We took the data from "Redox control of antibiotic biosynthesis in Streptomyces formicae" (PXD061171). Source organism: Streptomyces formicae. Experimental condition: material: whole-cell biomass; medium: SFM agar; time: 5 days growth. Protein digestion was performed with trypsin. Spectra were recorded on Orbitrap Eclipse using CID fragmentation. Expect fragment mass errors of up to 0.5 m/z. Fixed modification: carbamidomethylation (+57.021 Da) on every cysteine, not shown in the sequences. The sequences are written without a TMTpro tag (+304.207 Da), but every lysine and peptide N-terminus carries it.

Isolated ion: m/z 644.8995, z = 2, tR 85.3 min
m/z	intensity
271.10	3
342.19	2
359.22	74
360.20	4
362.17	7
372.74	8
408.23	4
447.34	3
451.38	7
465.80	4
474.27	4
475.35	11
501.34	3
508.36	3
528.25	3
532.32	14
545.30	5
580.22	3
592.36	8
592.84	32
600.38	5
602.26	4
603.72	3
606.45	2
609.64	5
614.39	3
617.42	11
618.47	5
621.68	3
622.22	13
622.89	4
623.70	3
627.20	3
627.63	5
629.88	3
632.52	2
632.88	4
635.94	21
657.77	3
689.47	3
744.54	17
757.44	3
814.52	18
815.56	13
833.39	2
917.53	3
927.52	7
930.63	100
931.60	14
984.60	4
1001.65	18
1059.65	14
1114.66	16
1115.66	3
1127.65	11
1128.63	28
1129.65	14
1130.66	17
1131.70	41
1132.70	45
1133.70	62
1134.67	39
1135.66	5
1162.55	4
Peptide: GLGLVADALR (prob. 99%)
Modifications: only the fixed ones
Mass error: +0.7 ppm
Explained intensity: 46%
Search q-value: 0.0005
Organism: Streptomyces formicae
Measured neutral mass: 1287.784 Da
Stretches of unproven order: L4-V5
Peaks accounted for: y2-NH3 at 271.10; y3-NH3 at 342.19; y3 at 359.22; y3 13C at 360.20; b1 at 362.17; a2 at 447.34; y4 at 474.27; b2 at 475.35; y5-NH3 at 528.25; b3 at 532.32; y5 at 545.30; a4 at 617.42; prec-H2O++ at 635.94; b5 at 744.54; y7 at 757.44; y8 at 814.52; b6 at 815.56; y9 at 927.52; b7 at 930.63; b7 13C at 931.60; b8 at 1001.65; b9 at 1114.66; b9 13C at 1115.66